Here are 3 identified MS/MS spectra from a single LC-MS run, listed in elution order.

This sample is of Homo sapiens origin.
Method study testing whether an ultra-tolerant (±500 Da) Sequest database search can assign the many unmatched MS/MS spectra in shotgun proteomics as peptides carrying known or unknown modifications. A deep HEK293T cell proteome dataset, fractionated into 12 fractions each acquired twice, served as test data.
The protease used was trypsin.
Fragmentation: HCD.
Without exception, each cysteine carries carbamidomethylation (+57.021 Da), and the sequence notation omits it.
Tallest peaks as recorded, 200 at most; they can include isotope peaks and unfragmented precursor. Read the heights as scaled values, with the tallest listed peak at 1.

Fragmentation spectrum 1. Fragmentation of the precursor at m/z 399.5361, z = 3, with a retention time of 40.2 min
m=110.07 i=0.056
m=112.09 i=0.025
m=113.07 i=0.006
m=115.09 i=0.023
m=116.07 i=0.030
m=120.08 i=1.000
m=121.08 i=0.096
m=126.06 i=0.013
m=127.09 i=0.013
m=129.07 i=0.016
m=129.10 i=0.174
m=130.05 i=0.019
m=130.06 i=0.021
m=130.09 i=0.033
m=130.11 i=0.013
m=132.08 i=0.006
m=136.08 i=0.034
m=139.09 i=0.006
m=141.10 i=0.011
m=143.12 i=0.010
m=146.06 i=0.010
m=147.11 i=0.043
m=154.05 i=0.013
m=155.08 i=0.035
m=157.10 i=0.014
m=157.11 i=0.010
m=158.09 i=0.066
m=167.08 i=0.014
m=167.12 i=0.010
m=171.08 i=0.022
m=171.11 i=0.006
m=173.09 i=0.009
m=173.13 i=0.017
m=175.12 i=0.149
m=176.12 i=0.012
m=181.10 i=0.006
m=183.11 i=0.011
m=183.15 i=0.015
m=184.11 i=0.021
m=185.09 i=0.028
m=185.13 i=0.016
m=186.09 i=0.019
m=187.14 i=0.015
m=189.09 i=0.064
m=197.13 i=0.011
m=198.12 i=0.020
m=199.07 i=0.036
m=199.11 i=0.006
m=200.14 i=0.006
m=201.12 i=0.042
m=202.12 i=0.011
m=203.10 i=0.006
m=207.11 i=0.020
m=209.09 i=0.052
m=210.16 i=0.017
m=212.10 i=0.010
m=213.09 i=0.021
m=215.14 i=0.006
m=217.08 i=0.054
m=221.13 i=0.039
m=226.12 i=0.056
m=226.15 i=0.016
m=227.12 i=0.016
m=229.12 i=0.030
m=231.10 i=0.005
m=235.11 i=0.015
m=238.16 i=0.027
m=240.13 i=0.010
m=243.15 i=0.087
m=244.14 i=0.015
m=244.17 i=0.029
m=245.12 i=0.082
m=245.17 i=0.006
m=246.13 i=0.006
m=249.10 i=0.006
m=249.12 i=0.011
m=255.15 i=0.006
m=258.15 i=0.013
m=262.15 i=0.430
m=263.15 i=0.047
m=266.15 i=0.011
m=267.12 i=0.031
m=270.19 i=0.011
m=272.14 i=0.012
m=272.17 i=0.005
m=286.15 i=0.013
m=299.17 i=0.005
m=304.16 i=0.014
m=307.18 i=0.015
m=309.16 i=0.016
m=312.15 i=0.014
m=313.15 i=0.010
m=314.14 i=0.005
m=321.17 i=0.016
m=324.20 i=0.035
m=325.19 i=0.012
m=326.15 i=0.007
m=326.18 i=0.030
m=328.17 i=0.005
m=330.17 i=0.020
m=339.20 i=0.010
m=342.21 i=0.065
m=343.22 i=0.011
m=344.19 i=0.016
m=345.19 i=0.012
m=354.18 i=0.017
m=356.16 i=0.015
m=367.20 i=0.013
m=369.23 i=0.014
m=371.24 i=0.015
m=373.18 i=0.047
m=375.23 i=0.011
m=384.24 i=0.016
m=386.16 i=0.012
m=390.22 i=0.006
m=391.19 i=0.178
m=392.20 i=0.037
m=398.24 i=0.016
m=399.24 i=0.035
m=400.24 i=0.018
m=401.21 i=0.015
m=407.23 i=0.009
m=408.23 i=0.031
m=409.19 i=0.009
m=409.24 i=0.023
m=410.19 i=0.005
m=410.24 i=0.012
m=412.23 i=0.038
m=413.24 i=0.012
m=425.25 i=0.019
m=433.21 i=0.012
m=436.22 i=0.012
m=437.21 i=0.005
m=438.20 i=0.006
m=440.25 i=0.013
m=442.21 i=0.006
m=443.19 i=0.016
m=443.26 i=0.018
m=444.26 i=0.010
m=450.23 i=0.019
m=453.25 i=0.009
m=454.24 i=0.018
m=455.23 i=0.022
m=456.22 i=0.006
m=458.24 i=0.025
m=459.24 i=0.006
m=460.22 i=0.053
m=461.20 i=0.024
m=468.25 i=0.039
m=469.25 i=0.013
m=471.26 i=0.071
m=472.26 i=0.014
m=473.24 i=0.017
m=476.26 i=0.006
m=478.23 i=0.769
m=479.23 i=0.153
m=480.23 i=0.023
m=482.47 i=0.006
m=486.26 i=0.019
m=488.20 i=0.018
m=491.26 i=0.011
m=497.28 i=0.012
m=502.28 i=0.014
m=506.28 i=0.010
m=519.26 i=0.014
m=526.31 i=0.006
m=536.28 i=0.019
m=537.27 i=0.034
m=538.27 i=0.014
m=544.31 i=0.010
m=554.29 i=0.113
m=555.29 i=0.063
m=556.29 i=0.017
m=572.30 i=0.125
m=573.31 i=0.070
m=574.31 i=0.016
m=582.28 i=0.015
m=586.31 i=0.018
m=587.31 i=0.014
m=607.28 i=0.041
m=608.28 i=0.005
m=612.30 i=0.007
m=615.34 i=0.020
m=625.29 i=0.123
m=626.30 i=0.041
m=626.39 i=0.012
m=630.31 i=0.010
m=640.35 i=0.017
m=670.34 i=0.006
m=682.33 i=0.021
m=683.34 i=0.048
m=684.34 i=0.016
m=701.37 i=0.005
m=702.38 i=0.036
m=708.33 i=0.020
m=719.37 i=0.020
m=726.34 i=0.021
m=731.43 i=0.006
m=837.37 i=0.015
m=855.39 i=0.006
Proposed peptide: NKVETFSESR
Estimated confidence: very strong, 99%
Could also be: none
Modifications: none
Intensity explained: 67%
Protein match: Centromere protein K (CENPK, Q9BS16)
Taxon: Homo sapiens
Order taken from the database: N1-K2
Labelled peaks: immonium F = 120.08, y4 = 478.23, y2 = 262.15, y3 = 391.19, y4 M+1 = 479.23, y1 = 175.12, b5 = 572.30, y5 = 625.29, b5-H2O = 554.29, immonium F M+1 = 121.08, b2 = 243.15, y2-NH3 = 245.12, b4 = 471.26, b5 M+1 = 573.31, y1-NH3 = 158.09, b3 = 342.21, int(SE-CO) = 189.09, b5-H2O M+1 = 555.29, b2-NH3 = 226.12, int(SE) = 217.08, y4-H2O = 460.22, y3-H2O = 373.18, y2 M+1 = 263.15, int(VE-CO) = 201.12, y5-H2O = 607.28, y5 M+1 = 626.30, int(TF-CO) = 221.13, y3 M+1 = 392.20, int(SE-H2O) = 199.07, b3-H2O = 324.20, int(VE) = 229.12, immonium R-NH3 = 112.09, y4-NH3 = 461.20, y4 M+2 = 480.23, int(ET-H2O) = 213.09, y6 = 726.34, int(FS-CO) = 207.11, b6 = 719.37, y6-H2O = 708.33, int(VET) = 330.17, b4-NH3 = 454.24, a4 = 443.26, b5-H2O M+2 = 556.29, b5 M+2 = 574.31, int(FS) = 235.11, y2-H2O = 244.14, y7-H2O = 837.37, b4 M+1 = 472.26, int(VET-H2O) = 312.15, b3-NH3 = 325.19, y1 M+1 = 176.12, b3 M+1 = 343.22, int(TF) = 249.12, y1-H2O = 157.11, a4 M+1 = 444.26, a5 = 544.31, y5^2 = 313.15, b4-H2O = 453.25, b2-H2O^2 = 113.07, int(ET-CO) = 203.10, y7 = 855.39, y2-NH3 M+1 = 246.13, b6-H2O = 701.37, int(ET) = 231.10

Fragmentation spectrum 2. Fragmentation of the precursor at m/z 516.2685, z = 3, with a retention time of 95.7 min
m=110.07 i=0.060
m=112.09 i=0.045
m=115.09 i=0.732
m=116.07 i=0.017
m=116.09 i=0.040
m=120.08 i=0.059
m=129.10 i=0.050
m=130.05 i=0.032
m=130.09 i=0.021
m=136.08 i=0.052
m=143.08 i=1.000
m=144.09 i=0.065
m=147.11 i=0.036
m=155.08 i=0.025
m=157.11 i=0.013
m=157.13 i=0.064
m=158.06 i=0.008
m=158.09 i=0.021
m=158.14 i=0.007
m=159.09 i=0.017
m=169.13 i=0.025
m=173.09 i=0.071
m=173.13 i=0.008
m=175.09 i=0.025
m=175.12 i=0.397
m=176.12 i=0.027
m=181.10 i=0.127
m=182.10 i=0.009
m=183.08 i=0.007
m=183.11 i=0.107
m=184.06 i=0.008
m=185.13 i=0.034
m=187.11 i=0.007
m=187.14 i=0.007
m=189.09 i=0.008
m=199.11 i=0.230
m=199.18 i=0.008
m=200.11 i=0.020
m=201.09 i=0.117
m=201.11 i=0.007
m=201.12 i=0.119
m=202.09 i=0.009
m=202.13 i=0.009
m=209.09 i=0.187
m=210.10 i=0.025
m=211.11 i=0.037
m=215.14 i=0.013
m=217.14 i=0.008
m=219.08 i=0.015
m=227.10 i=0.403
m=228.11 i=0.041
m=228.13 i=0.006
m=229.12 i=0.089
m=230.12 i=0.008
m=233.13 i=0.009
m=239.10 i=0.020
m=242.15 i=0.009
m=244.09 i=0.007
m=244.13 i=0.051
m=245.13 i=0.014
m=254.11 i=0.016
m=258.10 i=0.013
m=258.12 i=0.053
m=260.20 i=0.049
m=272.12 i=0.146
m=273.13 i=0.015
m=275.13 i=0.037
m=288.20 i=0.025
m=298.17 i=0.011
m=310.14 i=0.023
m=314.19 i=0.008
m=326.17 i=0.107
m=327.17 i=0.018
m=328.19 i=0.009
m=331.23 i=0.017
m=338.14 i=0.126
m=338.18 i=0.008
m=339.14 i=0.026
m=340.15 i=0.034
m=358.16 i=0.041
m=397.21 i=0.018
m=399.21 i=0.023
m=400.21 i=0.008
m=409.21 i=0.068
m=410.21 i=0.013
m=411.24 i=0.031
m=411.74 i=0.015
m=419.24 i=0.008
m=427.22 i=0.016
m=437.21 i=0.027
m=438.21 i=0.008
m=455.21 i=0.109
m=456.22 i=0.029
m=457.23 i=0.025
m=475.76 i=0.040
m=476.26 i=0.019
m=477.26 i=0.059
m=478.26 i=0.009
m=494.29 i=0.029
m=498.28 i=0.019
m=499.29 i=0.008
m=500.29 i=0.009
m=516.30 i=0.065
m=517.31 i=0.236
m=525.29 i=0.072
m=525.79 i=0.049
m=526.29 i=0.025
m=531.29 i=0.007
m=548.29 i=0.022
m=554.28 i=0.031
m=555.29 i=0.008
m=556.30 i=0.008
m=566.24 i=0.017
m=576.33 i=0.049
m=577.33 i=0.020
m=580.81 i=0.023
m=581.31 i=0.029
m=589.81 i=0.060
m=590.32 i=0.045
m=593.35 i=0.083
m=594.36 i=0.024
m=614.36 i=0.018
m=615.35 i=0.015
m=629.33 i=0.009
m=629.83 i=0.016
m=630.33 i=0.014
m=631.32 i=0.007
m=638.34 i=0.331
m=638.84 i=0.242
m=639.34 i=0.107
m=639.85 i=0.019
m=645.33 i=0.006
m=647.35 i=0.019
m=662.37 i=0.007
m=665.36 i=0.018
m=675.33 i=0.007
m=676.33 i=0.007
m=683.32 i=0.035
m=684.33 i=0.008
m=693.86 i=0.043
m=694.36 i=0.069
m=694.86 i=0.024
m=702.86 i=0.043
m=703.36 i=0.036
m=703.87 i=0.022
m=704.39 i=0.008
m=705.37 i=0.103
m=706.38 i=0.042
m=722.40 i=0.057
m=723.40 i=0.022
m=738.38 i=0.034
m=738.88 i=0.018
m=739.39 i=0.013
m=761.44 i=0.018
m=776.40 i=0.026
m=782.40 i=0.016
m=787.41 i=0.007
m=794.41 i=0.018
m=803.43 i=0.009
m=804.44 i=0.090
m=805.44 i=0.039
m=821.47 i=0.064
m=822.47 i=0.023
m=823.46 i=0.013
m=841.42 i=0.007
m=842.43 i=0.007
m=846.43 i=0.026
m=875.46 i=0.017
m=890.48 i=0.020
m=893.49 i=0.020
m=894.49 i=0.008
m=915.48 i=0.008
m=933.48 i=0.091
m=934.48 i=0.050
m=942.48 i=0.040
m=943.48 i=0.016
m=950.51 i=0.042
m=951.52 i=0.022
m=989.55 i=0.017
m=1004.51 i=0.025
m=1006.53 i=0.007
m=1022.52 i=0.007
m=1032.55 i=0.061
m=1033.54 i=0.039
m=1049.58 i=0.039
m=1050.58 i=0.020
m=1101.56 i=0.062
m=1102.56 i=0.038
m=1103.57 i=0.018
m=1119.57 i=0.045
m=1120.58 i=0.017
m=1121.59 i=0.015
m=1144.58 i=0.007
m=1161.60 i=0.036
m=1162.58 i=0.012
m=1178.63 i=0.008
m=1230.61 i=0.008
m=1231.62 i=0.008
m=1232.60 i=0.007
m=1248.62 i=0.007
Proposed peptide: AAEPEVEVEVYRR
Estimated confidence: very strong, 99%
Could also be: none
Modifications: none
Intensity explained: 73%
Protein match: Uncharacterized protein KIAA0930 (KIAA0930, Q6ICG6)
Taxon: Homo sapiens
Order taken from the database: Y11-R12
Labelled peaks: b2 = 143.08, a2 = 115.09, int(EP) = 227.10, y1 = 175.12, y10^2 = 638.34, y10^2 M+1 = 638.84, int(EP-CO) = 199.11, int(EP-H2O) = 209.09, b3 = 272.12, int(EV-CO) = 201.12, int(AE) = 201.09, int(EPEV) = 455.21, int(PEV) = 326.17, y10^2 M+2 = 639.34, y5-NH3 = 705.37, y7-NH3 = 933.48, y6-NH3 = 804.44, int(EV) = 229.12, y4 = 593.35, y8^2 = 525.29, int(AE-CO) = 173.09, y11-H2O^2 M+1 = 694.36, b2 M+1 = 144.09, y6 = 821.47, y8-NH3 = 1032.55, y9^2 = 589.81, y3-NH3 = 477.26, y5 = 722.40, immonium Y = 136.08, a3 = 244.13, y7-NH3 M+1 = 934.48, y4-NH3 = 576.33, y8^2 M+1 = 525.79, y9^2 M+1 = 590.32, immonium R-NH3 = 112.09, y11-H2O^2 = 693.86, y11^2 = 702.86, y5-NH3 M+1 = 706.38, y7 = 950.51, int(EP) M+1 = 228.11, int(EVE) = 358.16, a2 M+1 = 116.09, y7^2 = 475.76, y6-NH3 M+1 = 805.44, y8 = 1049.58, int(EV-H2O) = 211.11, y11^2 M+1 = 703.36, y9-NH3 = 1161.60, int(PEVEVE) = 683.32, y12^2 = 738.38, int(EVE-H2O) = 340.15, y6^2 = 411.24, int(PEVEV) = 554.28, y9-H2O^2 M+1 = 581.31, int(EPEV) M+1 = 456.22, y3 = 494.29, y1 M+1 = 176.12, int(EP-H2O) M+1 = 210.10, int(EVEV) = 457.23, y8^2 M+2 = 526.29, y11-H2O^2 M+2 = 694.86, y4 M+1 = 594.36, y9-H2O^2 = 580.81, y6 M+1 = 822.47, y5 M+1 = 723.40, int(EVYR) = 548.29, y1-NH3 = 158.09, y4-NH3 M+1 = 577.33, int(EP-CO) M+1 = 200.11, y8 M+1 = 1050.58, y10^2 M+3 = 639.85, y7^2 M+1 = 476.26, int(PEV) M+1 = 327.17, y12^2 M+1 = 738.88, y10-NH3^2 = 629.83, b3-H2O = 254.11, b3 M+1 = 273.13, y6^2 M+1 = 411.74, a3 M+1 = 245.13, y10-NH3^2 M+1 = 630.33, y12^2 M+2 = 739.39, y1-H2O = 157.11, int(VEV) = 328.19, int(EV-CO) M+1 = 202.13, y3-NH3 M+1 = 478.26, int(AE) M+1 = 202.09, y10-H2O^2 = 629.33, int(VYR) = 419.24, y2-NH3 = 314.19, int(PEVEVE) M+1 = 684.33, y5-H2O = 704.39, int(EV) M+1 = 230.12, int(PEVEV) M+1 = 555.29, int(AE-H2O) = 183.08

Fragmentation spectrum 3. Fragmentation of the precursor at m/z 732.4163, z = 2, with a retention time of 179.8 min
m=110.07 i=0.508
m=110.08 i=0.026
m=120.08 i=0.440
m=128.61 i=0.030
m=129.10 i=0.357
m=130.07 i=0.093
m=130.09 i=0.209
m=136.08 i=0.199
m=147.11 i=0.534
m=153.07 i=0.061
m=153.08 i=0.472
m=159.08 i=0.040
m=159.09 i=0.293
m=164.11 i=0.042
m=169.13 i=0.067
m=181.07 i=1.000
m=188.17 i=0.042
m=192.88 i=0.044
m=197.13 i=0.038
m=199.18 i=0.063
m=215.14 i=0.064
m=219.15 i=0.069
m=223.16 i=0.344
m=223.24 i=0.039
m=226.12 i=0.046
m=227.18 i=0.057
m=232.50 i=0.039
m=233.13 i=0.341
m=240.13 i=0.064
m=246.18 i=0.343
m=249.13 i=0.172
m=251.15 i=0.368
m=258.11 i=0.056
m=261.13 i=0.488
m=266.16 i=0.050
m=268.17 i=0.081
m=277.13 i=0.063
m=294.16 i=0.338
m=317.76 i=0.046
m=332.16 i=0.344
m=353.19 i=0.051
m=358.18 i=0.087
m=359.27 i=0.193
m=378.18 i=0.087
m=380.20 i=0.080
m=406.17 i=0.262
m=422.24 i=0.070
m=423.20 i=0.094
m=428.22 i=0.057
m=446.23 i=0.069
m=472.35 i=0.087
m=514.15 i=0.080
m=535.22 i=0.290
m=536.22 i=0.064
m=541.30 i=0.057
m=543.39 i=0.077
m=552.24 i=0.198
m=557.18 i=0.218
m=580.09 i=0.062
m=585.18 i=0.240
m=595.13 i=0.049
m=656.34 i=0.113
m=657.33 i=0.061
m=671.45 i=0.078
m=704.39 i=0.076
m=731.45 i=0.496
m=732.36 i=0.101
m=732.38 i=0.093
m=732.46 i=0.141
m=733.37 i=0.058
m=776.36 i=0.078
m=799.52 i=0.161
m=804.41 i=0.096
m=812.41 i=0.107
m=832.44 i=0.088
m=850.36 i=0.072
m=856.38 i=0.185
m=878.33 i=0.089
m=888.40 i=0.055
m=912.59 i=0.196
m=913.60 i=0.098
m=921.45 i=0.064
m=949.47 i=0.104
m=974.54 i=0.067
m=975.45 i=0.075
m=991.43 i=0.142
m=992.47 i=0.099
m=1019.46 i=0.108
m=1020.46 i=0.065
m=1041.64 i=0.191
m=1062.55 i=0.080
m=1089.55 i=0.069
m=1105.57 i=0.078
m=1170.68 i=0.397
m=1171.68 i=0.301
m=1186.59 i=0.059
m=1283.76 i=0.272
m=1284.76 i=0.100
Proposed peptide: [+43.0058]-HIEELQQALIVK
Estimated confidence: very strong, 99%
Could also be: none
Modifications: carbamylation on the N-terminus
Intensity explained: 45%
Protein match: Structural maintenance of chromosomes protein 5 (SMC5, Q8IY18)
Taxon: Homo sapiens
Order taken from the database: none
Labelled peaks: b1 = 181.07, y1 = 147.11, immonium H = 110.07, a1 = 153.08, y10 = 1170.68, y1-H2O = 129.10, y2 = 246.18, b2 = 294.16, y10 M+1 = 1171.68, y11 = 1283.76, y1-NH3 = 130.09, b4 = 552.24, y8 = 912.59, y3 = 359.27, y9 = 1041.64, y7 = 799.52, y11 M+1 = 1284.76, b8 = 992.47, y8 M+1 = 913.60, b3 = 423.20, y4 = 472.35, y6 = 671.45, b6-NH3 = 776.36, b9 = 1105.57, y5 = 543.39, b8-NH3 = 975.45, b7 = 921.45, int(LI-CO) = 199.18, int(LI) = 227.18, a2 = 266.16